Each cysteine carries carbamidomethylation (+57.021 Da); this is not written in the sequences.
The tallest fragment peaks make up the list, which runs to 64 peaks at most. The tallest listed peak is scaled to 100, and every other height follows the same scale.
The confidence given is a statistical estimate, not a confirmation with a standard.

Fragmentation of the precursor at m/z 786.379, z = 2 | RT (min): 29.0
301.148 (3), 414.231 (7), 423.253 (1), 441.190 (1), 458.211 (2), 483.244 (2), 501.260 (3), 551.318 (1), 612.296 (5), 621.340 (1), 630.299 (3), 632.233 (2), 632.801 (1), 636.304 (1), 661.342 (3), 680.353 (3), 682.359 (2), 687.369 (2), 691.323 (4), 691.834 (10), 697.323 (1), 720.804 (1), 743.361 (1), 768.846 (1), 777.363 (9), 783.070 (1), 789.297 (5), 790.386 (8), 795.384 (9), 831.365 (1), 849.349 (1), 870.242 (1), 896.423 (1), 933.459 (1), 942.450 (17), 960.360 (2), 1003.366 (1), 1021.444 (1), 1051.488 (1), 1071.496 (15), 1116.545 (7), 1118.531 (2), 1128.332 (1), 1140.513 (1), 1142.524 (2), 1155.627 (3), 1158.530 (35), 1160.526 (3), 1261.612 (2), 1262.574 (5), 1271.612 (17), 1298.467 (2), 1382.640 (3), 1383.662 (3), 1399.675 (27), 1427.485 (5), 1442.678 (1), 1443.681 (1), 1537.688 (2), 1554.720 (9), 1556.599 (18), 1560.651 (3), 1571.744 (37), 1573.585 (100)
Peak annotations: parent 1571.744, y(9) 1158.530, y(11) 1399.675, y(7) 942.450, y(10) 1271.612, y(8) 1071.496, y(11)-NH3++ 691.834, b(7) 777.363, y(6) 795.384, b(4) 414.231, b(6)-H2O 612.296, b(11) 1262.574, y(11)-H2O++ 691.323, b(3) 301.148, b(6) 630.299, b(5) 501.260, y(5) 680.353, y(11)-NH3 1382.640, b(5)-H2O 483.244, y(3) 423.253, y(4) 551.318, y(9)-H2O 1140.513, y(10)++ 636.304, b(9) 1021.444
Assignment: TAQLSEFDEQLYK
Confidence in the match: 99%
Calculated mass: 1570.7515 Da | Backbone bonds with an ion: 10 of 12 | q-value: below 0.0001

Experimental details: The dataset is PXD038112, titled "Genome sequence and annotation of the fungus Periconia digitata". Source species: Periconia digitata. Proteomic data were generated to support genome annotation of the fungus Periconia digitata, grown in several liquid media. Mycelium proteins were extracted sequentially with different buffers and analysed by LC-MS/MS. Sample details: strain: Y3 (CNCM I-4278); material: mycelium. The digestion used trypsin. The mass spectrometer was timsTOF Pro.